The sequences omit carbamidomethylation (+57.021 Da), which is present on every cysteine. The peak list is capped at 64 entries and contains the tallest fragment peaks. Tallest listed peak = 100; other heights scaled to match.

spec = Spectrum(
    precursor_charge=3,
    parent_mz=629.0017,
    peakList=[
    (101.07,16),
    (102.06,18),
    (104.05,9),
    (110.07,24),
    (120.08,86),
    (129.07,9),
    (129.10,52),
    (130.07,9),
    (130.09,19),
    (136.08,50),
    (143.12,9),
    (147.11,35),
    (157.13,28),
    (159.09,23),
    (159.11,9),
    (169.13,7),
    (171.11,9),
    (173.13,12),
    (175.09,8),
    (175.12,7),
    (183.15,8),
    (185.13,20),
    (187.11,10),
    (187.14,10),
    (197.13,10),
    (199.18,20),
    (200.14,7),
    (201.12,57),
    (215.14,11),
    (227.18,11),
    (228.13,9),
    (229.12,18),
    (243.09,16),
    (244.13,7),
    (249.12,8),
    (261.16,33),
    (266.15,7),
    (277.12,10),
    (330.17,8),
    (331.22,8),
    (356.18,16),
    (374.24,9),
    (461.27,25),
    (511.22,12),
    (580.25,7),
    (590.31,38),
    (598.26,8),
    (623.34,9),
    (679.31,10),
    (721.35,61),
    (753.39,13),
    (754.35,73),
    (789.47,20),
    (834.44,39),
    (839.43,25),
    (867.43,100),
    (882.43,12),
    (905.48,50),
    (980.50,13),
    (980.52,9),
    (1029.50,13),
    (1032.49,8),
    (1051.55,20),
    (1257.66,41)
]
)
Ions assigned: 147.11 [y1], 261.16 [y2], 374.24 [y3], 461.27 [y4], 590.31 [y5], 721.35 [y6], 834.44 [y7], 905.48 [y8], 511.22 [b5], 598.26 [b6], 754.35 [b8], 867.43 [b9], 980.52 [b10], 1051.55 [b11], 129.10 [y1-H2O], 130.09 [y1-NH3], 244.13 [y2-NH3], 580.25 [b6-H2O], 679.31 [b7-H2O], 839.43 [a9], 143.12 [int(GL-CO)], 157.13 [int(IA-CO)], 159.11 [int(SV-CO)], 171.11 [int(GL)], 173.13 [int(SI-CO)], 185.13 [int(IA)], 187.11 [int(SV)], 199.18 [int(LI-CO)], 200.14 [int(IN-CO)], 201.12 [int(SI)], 227.18 [int(LI)], 228.13 [int(IN)], 101.07 [immonium Q], 102.06 [immonium E], 104.05 [immonium M], 110.07 [immonium H]
Peptide call: SSHAQSVGLIALMESINK, probability 99%
Elemental formula: C80H137N23O27S | Precursor mass error: +3.1 ppm | Bond coverage: 12 of 17 | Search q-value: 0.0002 | Protein match: DNA replication licensing factor MCM3 (mcm3, Q5RIC5) | Location: 756-773 | Species: Danio rerio | Measured neutral mass: 1883.983 Da

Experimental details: The biological material was derived from Danio rerio. Sample conditions: material: larval heads. Cleavage enzyme: trypsin. Data acquired on Q Exactive. Where isotope peaks gave a fragment's charge, it was converted to its singly charged m/z.